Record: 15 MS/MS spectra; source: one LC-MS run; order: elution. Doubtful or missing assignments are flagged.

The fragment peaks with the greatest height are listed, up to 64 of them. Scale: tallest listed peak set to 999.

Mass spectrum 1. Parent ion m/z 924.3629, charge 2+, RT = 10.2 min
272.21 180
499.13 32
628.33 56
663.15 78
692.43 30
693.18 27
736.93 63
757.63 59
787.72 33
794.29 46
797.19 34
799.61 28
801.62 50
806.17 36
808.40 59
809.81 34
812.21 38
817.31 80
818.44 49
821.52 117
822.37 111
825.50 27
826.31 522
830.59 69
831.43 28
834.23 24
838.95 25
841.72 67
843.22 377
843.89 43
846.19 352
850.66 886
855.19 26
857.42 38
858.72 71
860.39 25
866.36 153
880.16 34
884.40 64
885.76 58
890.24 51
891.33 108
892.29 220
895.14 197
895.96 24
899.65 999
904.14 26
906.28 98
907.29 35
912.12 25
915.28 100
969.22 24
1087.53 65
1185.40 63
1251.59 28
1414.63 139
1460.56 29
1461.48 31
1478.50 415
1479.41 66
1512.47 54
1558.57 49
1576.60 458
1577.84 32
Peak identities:
- 272.21: y2 +PR
- 663.15: y5 +M[Oxidation]ED
- 1251.59: y10
- 969.22: b6
- 1185.40: b8 +TD
- 1461.48: b10 +M[Oxidation]E
- 1576.60: b11 +D
- 628.33: b4-98
- 1087.53: b8-98
- 1478.50: b11-98
- 1558.57: b11-18
- 915.28: precursor-18(2+)
- 1479.41: b11-98 isotope
Call: [TMT6plex]-EAS[Phospho]ENETDM[Oxidation]EDPR
Chance of being right: 0.98
Other possibilities: none
Monoisotopic mass: 1846.7131 Da | Precursor error: -1.0 ppm | Share of listed intensity explained: 22% | Residues whose order the peaks leave open: E1-S3, E4-E6, T7-D8, M9-E10, P12-R13

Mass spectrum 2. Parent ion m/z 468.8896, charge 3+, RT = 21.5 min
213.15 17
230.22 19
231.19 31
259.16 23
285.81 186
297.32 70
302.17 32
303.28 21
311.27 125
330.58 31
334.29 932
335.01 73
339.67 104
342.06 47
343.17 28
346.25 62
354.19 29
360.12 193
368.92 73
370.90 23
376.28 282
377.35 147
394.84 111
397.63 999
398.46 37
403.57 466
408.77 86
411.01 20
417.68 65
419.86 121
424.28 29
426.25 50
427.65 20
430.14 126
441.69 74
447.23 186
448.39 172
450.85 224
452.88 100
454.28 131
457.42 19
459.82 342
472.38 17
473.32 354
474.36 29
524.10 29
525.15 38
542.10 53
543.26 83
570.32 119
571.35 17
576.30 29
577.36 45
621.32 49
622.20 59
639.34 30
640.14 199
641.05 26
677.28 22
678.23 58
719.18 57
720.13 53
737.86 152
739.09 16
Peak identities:
- 376.28: y1 +K[TMT6plex]
- 473.32: y2 +P
- 570.32: y3 +P
- 285.81: y3(2+)
- 334.29: y4(2+) +P
- 640.14: b4-98
- 543.26: a3
- 474.36: y2 isotope
- 641.05: b4-98 isotope
Call: [TMT6plex]-SS[Phospho]SS[Phospho]PPPK[TMT6plex]
Chance of being right: 0.40
Other possibilities: [TMT6plex]-S[Phospho]SSS[Phospho]PPPK[TMT6plex], 0.35; [TMT6plex]-S[Phospho]S[Phospho]SSPPPK[TMT6plex], 0.05; [TMT6plex]-SSS[Phospho]S[Phospho]PPPK[TMT6plex], 0.05
Localization is not certain.

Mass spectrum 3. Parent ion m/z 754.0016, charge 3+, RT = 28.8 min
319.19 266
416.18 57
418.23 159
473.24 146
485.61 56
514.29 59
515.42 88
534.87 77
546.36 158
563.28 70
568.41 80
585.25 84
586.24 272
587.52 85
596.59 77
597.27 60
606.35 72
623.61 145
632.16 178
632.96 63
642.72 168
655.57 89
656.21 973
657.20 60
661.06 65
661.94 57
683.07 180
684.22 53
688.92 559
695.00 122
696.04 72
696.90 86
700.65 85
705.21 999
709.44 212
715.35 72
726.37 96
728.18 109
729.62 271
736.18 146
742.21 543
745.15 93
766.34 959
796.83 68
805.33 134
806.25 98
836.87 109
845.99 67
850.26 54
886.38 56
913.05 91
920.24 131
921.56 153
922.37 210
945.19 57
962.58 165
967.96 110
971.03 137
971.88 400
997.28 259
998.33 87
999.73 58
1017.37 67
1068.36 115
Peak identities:
- 319.19: y3 +GSR
- 418.23: y4 +V
- 546.36: y6 +GA
- 805.33: y9 +SGD
- 920.24: y10 +D
- 568.41: y12(2+) +SQ
- 596.59: y13(2+) +G
- 632.16: y14(2+) +A
- 696.90: y15(2+) +E
- 416.18: b2 +[TMT6plex]-SV
- 997.28: b7
- 1068.36: b8 +A
- 728.18: b12(2+)
- 886.38: b16(2+)
- 971.88: b18(2+) +AV
- 586.24: b4-98
- 913.05: b17-18(2+)
- 962.58: b18-18(2+)
- 922.37: b18-98(2+) or b17(2+)
- 998.33: b7 isotope
Call: [TMT6plex]-SVST[Phospho]PSEAGSQDSGDGAVGSR
Chance of being right: 0.60
Other possibilities: [TMT6plex]-SVS[Phospho]TPSEAGSQDSGDGAVGSR, 0.25; [TMT6plex]-SVSTPS[Phospho]EAGSQDSGDGAVGSR, 0.05
Localization is not certain.

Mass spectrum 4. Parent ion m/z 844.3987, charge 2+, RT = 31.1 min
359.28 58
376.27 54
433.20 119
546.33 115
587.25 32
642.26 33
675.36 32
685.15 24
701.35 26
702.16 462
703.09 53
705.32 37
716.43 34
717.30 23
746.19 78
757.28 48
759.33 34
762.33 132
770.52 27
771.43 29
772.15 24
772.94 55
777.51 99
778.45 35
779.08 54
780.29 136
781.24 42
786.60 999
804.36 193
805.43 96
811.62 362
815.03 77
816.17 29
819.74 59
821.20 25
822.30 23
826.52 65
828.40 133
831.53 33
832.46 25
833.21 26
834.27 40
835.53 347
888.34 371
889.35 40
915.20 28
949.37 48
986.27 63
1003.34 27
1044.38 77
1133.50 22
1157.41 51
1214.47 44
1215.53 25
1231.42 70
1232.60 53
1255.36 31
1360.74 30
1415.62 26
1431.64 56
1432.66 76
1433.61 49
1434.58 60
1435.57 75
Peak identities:
- 376.27: y1 +K[TMT6plex]
- 433.20: y2 +G
- 546.33: y3 +I
- 675.36: y4 +E
- 762.33: y5 +S
- 986.27: y7 +GS[Phospho]
- 587.25: b3 +[TMT6plex]-ENN
- 702.16: b4 +D
- 759.33: b5 +G
- 1255.36: b9
- 831.53: y6-98
- 888.34: y7-98
- 1003.34: y8-98
- 1231.42: y10-98
- 685.15: b4-17
- 828.40: b6-98
- 915.20: b7-98
- 1044.38: b8-98
- 1157.41: b9-98
- 1214.47: b10-98
- 835.53: precursor-18(2+)
- 703.09: b4 isotope
- 889.35: y7-98 isotope
- 1232.60: y10-98 isotope
Call: [TMT6plex]-ENNDGS[Phospho]SEIGK[TMT6plex]
Chance of being right: 0.95
Other possibilities: none
Monoisotopic mass: 1686.7868 Da | Precursor error: -2.3 ppm | Share of listed intensity explained: 42% | Residues whose order the peaks leave open: E1-N3

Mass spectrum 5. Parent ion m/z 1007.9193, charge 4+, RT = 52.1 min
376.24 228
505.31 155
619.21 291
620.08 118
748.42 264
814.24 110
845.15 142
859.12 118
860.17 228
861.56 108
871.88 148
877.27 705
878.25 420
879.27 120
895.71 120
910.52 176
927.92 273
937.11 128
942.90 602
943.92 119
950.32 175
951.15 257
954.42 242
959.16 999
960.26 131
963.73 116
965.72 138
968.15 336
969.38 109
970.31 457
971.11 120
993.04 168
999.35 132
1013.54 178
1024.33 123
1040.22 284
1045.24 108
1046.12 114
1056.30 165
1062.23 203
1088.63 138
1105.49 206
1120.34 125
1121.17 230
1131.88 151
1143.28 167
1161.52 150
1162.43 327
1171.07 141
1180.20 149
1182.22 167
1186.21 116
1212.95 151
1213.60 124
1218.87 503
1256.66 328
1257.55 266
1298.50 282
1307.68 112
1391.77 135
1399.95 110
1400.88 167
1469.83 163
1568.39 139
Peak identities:
- 376.24: y1 +K[TMT6plex]
- 505.31: y2 +E
- 619.21: y3 +N
- 748.42: y4 +E
- 877.27: y5 +E
- 999.35: b15(2+)
- 1056.30: b16(2+) +N
- 1120.34: b17(2+) +E
- 1171.07: b18(2+) +T
- 1256.66: b20(2+) +GN
- 1399.95: b23(2+) +TGE
- 968.15: y16-98(2+)
- 1143.28: y18(2+) or y19-98(2+)
- 1162.43: b18-18(2+) or b18-17(2+)
- 620.08: y3 isotope
- 878.25: y5 isotope
Call: [TMT6plex]-IES[Phospho]DTEETQDTSVDHNETGNTGES[Phospho]SVEENEK[TMT6plex]
Chance of being right: 0.15
Other possibilities: [TMT6plex]-IES[Phospho]DTEETQDTSVDHNETGNTGESS[Phospho]VEENEK[TMT6plex], 0.10; [TMT6plex]-IESDTEETQDTS[Phospho]VDHNETGNTGES[Phospho]SVEENEK[TMT6plex], 0.05; [TMT6plex]-IESDT[Phospho]EETQDTSVDHNETGNTGES[Phospho]SVEENEK[TMT6plex], 0.05
Localization is not certain.

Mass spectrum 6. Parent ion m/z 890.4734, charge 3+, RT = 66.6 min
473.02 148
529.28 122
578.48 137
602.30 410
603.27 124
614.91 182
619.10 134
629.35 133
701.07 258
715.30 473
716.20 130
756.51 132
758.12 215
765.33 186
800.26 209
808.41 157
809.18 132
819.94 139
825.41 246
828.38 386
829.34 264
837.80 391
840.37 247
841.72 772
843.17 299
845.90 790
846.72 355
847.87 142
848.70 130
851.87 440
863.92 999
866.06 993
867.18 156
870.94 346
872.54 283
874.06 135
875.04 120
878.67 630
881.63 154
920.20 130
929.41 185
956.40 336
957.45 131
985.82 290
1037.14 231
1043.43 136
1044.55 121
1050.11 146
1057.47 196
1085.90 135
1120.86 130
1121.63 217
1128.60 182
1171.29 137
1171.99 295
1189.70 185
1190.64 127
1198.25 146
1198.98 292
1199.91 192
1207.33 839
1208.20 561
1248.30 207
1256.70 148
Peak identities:
- 473.02: b3 +[TMT6plex]-TAA
- 602.30: b4 +E
- 715.30: b5 +L
- 828.38: b6 +L
- 956.40: b7 +Q
- 1043.43: b8 +S
- 758.12: b13(2+)
- 1248.30: b20(2+)
- 1057.47: y8-98
- 1128.60: y9-98
- 872.54: y15-98(2+)
- 1050.11: y18-98(2+)
- 614.91: b10(2+) or y15(3+)
- 603.27: b4 isotope
- 716.20: b5 isotope
- 829.34: b6 isotope
- 957.45: b7 isotope
Call: [TMT6plex]-TAAELLQSQGSQAGGS[Phospho]QTLK[TMT6plex]R
Chance of being right: 0.75
Other possibilities: [TMT6plex]-TAAELLQSQGSQAGGSQT[Phospho]LK[TMT6plex]R, 0.20
Localization is not certain.

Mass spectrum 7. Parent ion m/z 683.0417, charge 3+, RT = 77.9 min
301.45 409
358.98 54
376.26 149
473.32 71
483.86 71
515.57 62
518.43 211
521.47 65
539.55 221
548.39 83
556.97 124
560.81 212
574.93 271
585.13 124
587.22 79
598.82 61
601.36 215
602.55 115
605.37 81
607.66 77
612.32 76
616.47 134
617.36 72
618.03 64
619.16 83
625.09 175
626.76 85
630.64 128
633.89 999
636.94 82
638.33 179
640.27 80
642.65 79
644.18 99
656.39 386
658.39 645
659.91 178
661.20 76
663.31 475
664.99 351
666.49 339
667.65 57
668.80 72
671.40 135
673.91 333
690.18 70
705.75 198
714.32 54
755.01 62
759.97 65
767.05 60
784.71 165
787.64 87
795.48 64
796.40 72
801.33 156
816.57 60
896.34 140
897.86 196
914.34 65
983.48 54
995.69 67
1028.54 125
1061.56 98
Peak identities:
- 376.26: y1 +K[TMT6plex]
- 539.55: y2 +Y
- 638.33: y3 +V
- 801.33: y4 +Y
- 914.34: y5 +I
- 666.49: y8(2+) +SYS[Phospho]
- 587.22: b1 +[TMT6plex]-K[TMT6plex]
- 483.86: b4(2+) +ESY
- 755.01: b8(2+)
- 983.48: y6-98
- 518.43: b5-98(2+)
- 574.93: b6-98(2+)
- 656.39: b7-98(2+)
- 787.64: b9-98(2+)
- 705.75: b7(2+) or b8-98(2+)
Call: [TMT6plex]-K[TMT6plex]ESYS[Phospho]IYVYK[TMT6plex]
Chance of being right: 0.95
Other possibilities: none
Monoisotopic mass: 2046.1047 Da | Precursor error: -0.7 ppm | Share of listed intensity explained: 25% | Residues whose order the peaks leave open: S3-Y4

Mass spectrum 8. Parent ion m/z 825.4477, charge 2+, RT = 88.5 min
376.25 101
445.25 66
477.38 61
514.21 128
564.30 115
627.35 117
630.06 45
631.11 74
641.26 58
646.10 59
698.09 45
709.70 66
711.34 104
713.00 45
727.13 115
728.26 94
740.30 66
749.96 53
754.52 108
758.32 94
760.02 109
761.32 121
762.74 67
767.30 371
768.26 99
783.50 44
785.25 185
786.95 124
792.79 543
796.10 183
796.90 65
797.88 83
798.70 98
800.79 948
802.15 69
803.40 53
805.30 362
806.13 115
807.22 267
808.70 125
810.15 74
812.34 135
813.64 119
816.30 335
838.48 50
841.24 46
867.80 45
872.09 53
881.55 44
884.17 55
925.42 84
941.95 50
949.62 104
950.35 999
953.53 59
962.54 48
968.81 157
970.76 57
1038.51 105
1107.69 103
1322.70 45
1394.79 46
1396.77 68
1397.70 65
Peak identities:
- 376.25: y1 +K[TMT6plex]
- 477.38: y2 +T
- 564.30: y3 +S
- 711.34: y4 +F
- 812.34: y5 +T
- 925.42: y6 +L
- 1038.51: y7 +L
- 445.25: b2 +[TMT6plex]-SQ
- 838.48: b5 +S[Phospho]LL
- 1107.69: y8-98
- 514.21: b3-98
- 627.35: b4-98
- 740.30: b5-98
- 841.24: b6-98
- 816.30: precursor-18(2+)
Call: [TMT6plex]-SQS[Phospho]LLTFSTK[TMT6plex]
Chance of being right: 0.85
Other possibilities: none
Monoisotopic mass: 1648.8843 Da | Precursor error: -2.1 ppm | Share of listed intensity explained: 19% | Residues whose order the peaks leave open: S1-Q2

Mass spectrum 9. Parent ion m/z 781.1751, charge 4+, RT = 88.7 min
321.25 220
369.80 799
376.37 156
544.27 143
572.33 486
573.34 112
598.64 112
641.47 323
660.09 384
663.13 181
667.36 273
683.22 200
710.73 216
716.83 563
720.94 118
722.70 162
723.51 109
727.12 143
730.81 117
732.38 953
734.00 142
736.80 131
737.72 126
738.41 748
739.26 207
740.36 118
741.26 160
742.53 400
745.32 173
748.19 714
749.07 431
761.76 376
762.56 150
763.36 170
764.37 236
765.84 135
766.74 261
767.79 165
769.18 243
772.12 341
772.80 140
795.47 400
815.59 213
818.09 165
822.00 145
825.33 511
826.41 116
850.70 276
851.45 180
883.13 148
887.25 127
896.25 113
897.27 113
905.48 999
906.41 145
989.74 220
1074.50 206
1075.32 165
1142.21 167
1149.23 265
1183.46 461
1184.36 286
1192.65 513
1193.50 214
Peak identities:
- 376.37: y1 +K[TMT6plex]
- 544.27: y3 +PA
- 641.47: y4 +P
- 321.25: y4(2+)
- 738.41: y5 +P
- 369.80: y5(2+)
- 825.33: y6 +S
- 772.12: y13(2+)
- 905.48: b12(2+)
- 989.74: b14(2+) +PA
- 1149.23: b17(2+) +STM
- 1192.65: b18(2+) +S
- 739.26: y5 isotope
- 826.41: y6 isotope
Call: [TMT6plex]-LK[TMT6plex]S[Phospho]PVLSNTTTEPASTMSPPPAK[TMT6plex]
Chance of being right: 0.50
Other possibilities: [TMT6plex]-LK[TMT6plex]SPVLS[Phospho]NTTTEPASTMSPPPAK[TMT6plex], 0.20; [TMT6plex]-LK[TMT6plex]SPVLSNT[Phospho]TTEPASTMSPPPAK[TMT6plex], 0.10; [TMT6plex]-LK[TMT6plex]SPVLSNTT[Phospho]TEPASTMSPPPAK[TMT6plex], 0.10
Localization is not certain.

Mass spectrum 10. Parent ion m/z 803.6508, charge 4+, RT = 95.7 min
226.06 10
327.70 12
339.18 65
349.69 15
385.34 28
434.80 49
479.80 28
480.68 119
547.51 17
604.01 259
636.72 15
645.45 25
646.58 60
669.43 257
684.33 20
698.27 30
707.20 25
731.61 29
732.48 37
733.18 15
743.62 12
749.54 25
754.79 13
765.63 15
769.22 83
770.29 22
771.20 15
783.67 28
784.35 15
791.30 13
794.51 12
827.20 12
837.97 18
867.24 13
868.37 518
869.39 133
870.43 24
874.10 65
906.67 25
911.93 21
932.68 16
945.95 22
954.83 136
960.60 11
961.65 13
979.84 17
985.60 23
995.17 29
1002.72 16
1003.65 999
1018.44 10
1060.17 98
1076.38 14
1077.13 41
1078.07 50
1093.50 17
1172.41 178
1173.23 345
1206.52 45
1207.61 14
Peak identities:
- 906.67: y16(2+)
- 954.83: y17(2+) +P
- 1003.65: y18(2+) +P
- 669.43: y18(3+)
- 1060.17: y19(2+) +L
- 707.20: y19(3+)
- 1172.41: y21(2+) +PQ
- 698.27: b4
- 769.22: b5 +A
- 868.37: b6 +V
- 1206.52: b9 +PQL
- 604.01: b9(2+)
- 945.95: y17-18(2+)
- 770.29: b5 isotope
- 869.39: b6 isotope
- 1207.61: b9 isotope
Call: [TMT6plex]-WPQGAVPQLPPSAPATSEMTTT[Phospho]PERPR
Chance of being right: 0.40
Other possibilities: [TMT6plex]-WPQGAVPQLPPSAPATS[Phospho]EMTTTPERPR, 0.20; [TMT6plex]-WPQGAVPQLPPS[Phospho]APATSEMTTTPERPR, 0.10; [TMT6plex]-WPQGAVPQLPPSAPATSEMTT[Phospho]TPERPR, 0.10
Localization is not certain.

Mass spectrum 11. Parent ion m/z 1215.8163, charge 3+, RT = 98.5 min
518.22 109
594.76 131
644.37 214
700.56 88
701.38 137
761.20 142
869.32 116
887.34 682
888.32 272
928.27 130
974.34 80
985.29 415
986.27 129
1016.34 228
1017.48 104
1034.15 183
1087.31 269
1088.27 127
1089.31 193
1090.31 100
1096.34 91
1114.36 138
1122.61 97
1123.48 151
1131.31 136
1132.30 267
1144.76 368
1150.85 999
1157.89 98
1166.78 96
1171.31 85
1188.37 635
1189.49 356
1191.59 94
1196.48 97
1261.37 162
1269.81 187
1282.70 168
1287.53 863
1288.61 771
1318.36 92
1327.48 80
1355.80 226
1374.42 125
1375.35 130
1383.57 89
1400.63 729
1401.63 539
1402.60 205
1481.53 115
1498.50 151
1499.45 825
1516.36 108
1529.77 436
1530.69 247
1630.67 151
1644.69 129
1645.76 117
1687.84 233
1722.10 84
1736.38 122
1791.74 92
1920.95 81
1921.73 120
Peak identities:
- 518.22: y4
- 761.20: y7 +GGE
- 928.27: y8 +S[Phospho]
- 985.29: y9 +G
- 1114.36: y10 +E
- 1481.53: y13 +S[Phospho]EA
- 1123.48: y19(2+)
- 974.34: b6
- 1089.31: b7 +D
- 1188.37: b8 +V
- 1287.53: b9 +V
- 1400.63: b10 +I
- 1529.77: b11 +E
- 1644.69: b12 +D
- 1791.74: b13 +F
- 1920.95: b14 +E
- 1166.78: b17(2+) +EDS[Phospho]
- 1736.38: b28(2+)
- 887.34: y9-98
- 1016.34: y10-98
- 1096.34: y10-18
- 1087.31: y11-98
- 1498.50: y14-98
- 1327.48: y23-18(2+)
- 1630.67: b27-98(2+)
- 1383.57: y13-98 or b10-17
- 888.32: y9-98 isotope
- 986.27: y9 isotope
- 1017.48: y10-98 isotope
- 1088.27: y11-98 isotope
- 1090.31: b7 isotope
- 1189.49: b8 isotope
- 1288.61: b9 isotope
- 1401.63: b10 isotope
- 1530.69: b11 isotope
- 1645.76: b12 isotope
Call: [TMT6plex]-LEDEEEDVVIEDFEEDS[Phospho]EAEGS[Phospho]GGEDDIR
Chance of being right: 0.99
Other possibilities: none
Monoisotopic mass: 3644.4179 Da | Precursor error: +2.5 ppm | Share of listed intensity explained: 61% | Residues whose order the peaks leave open: L1-E6, E15-D16, E18-A19, G23-E25, D26-I28

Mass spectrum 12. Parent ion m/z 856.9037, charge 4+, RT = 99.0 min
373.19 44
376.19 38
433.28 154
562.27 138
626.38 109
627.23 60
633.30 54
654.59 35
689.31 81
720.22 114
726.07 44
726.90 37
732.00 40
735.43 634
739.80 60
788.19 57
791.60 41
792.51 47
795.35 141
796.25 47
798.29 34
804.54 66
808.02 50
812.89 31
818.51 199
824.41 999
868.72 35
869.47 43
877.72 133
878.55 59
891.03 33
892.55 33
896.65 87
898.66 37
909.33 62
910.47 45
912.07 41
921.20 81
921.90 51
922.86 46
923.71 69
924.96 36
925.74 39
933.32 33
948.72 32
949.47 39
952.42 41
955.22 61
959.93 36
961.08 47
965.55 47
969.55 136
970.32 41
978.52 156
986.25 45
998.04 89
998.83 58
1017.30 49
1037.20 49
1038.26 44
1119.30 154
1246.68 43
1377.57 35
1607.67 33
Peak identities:
- 376.19: y1 +K[TMT6plex]
- 433.28: y2 +G
- 562.27: y3 +E
- 633.30: y4 +A
- 720.22: y5 +S
- 735.43: y12(2+)
- 792.51: y13(2+) +N
- 909.33: y15(2+) +FS
- 1246.68: b9
- 1377.57: b10 +M
- 1607.67: b12 +TE
- 877.72: b13(2+) +F
- 921.20: b14(2+) +S
- 978.52: b15(2+) +N
- 969.55: b15-18(2+)
- 689.31: a4 or b10(2+)
Call: [TMT6plex]-LWTSASDQQMTEFSNPS[Phospho]PSTSISAEGK[TMT6plex]
Chance of being right: 0.35
Other possibilities: [TMT6plex]-LWTSASDQQMTEFSNPSPSTS[Phospho]ISAEGK[TMT6plex], 0.20; [TMT6plex]-LWTSASDQQMTEFSNPSPS[Phospho]TSISAEGK[TMT6plex], 0.15; [TMT6plex]-LWTSASDQQMTEFSNPSPST[Phospho]SISAEGK[TMT6plex], 0.10
Localization is not certain.

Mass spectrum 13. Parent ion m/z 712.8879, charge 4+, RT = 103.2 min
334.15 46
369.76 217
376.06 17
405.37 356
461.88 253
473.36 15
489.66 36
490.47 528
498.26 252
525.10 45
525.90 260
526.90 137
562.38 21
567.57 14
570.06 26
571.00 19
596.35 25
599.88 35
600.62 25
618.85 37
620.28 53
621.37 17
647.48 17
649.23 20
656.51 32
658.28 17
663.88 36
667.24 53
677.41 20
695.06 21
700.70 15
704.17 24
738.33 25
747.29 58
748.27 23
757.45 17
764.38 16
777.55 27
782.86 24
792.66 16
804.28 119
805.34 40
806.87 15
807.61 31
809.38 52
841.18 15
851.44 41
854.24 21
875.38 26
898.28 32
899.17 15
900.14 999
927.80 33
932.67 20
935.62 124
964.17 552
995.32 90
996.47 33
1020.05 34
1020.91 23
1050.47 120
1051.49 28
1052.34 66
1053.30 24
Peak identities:
- 620.28: y6
- 898.28: y8 +PT[Phospho]
- 995.32: y9 +P
- 498.26: y9(2+)
- 1052.34: y10 +G
- 900.14: y18(2+)
- 935.62: y19(2+) +A
- 964.17: y20(2+) +G
- 525.10: b3 +[TMT6plex]-TPP
- 596.35: b4 +A
- 667.24: b5 +A
- 738.33: b6 +A
- 369.76: b6(2+)
- 809.38: b7 +A
- 405.37: b7(2+)
- 461.88: b8(2+) +L
- 490.47: b9(2+) +G
- 1050.47: b10 +A
- 525.90: b10(2+)
- 621.37: y6 isotope
- 899.17: y8 isotope
- 996.47: y9 isotope
- 1051.49: b10 isotope
- 1053.30: y10 isotope
Call: [TMT6plex]-TPPAAAALGAPPPLVTAAGPPT[Phospho]PPGPPR
Chance of being right: 0.99
Other possibilities: none
Monoisotopic mass: 2847.5251 Da | Precursor error: -0.9 ppm | Share of listed intensity explained: 77% | Residues whose order the peaks leave open: T1-P3, P11-A18, P21-T22, P23-R28

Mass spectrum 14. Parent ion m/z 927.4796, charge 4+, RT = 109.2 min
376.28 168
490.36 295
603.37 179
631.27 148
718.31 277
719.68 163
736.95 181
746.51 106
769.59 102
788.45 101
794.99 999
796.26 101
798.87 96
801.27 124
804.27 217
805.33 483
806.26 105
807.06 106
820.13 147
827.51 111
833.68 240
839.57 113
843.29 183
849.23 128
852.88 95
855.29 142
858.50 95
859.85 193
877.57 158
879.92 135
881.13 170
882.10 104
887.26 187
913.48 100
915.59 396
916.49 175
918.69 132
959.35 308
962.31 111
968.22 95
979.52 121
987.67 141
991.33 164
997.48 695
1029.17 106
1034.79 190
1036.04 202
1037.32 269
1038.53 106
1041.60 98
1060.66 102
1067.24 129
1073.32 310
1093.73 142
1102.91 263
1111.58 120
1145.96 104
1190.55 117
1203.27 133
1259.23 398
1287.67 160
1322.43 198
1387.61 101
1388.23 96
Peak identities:
- 376.28: y1 +K[TMT6plex]
- 490.36: y2 +N
- 603.37: y3 +L
- 718.31: y4 +D
- 805.33: y5 +S
- 1190.55: y9
- 1037.32: b9
- 794.99: b12(2+) +PPK[TMT6plex]
- 915.59: b15(2+) +PGS
- 979.52: b16(2+) +Q
- 1036.04: b17(2+) +L
- 1093.73: b18(2+) +D
- 1259.23: b21(2+) +SML
- 1387.61: b24(2+) +GSL
- 788.45: y5-17
- 631.27: b5-98
- 962.31: b8-18
- 1287.67: b22(2+) or y20(2+)
- 806.26: y5 isotope
Call: [TMT6plex]-TGSSS[Phospho]PPGGPPK[TMT6plex]PGSQLDSMLGSLQSDLNK[TMT6plex]
Chance of being right: 0.60
Other possibilities: [TMT6plex]-TGSS[Phospho]SPPGGPPK[TMT6plex]PGSQLDSMLGSLQSDLNK[TMT6plex], 0.20; [TMT6plex]-TGS[Phospho]SSPPGGPPK[TMT6plex]PGSQLDSMLGSLQSDLNK[TMT6plex], 0.15
Localization is not certain.

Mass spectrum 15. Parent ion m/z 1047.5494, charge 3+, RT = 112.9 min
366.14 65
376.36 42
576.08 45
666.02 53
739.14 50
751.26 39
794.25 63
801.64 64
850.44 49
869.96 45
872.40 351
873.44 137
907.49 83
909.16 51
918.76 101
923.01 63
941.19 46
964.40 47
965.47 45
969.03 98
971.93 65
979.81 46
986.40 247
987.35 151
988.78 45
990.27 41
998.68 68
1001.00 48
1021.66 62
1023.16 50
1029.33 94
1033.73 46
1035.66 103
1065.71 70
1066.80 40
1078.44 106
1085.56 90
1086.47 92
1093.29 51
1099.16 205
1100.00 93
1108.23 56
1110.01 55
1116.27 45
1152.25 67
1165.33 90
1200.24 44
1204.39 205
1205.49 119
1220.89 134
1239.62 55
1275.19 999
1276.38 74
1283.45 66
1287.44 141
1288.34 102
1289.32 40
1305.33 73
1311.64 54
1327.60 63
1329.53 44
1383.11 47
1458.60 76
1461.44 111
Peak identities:
- 872.40: y6
- 986.40: y7 +N
- 1085.56: y8 +V
- 1327.60: y10 +EI
- 869.96: y14(2+)
- 918.76: y15(2+) +P
- 969.03: y16(2+) +T
- 1204.39: b10
- 1305.33: b11 +T
- 907.49: b16(2+)
- 971.93: b17(2+) +E
- 1383.11: b25(2+)
- 1287.44: b11-18
- 923.01: b17-98(2+)
- 1086.47: b20-98(2+)
- 1029.33: a9 or b19-98(2+)
- 1078.44: b19(2+) or y18(2+)
- 873.44: y6 isotope
- 987.35: y7 isotope
- 1205.49: b10 isotope
- 1288.34: b11-18 isotope
Call: [TMT6plex]-SSGTAS[Phospho]SVAFTPLQGLEIVNPQAAEK[TMT6plex]
Chance of being right: 0.25
Other possibilities: [TMT6plex]-SSGTASS[Phospho]VAFTPLQGLEIVNPQAAEK[TMT6plex], 0.25; [TMT6plex]-SS[Phospho]GTASSVAFTPLQGLEIVNPQAAEK[TMT6plex], 0.15; [TMT6plex]-SSGT[Phospho]ASSVAFTPLQGLEIVNPQAAEK[TMT6plex], 0.10
Localization is not certain.

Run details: Sample source (organism): Homo sapiens. The sample was digested using trypsin. Instrument = Orbitrap Fusion Lumos; fragmentation = CID. The fragment scans are low resolution (about ±0.5 m/z).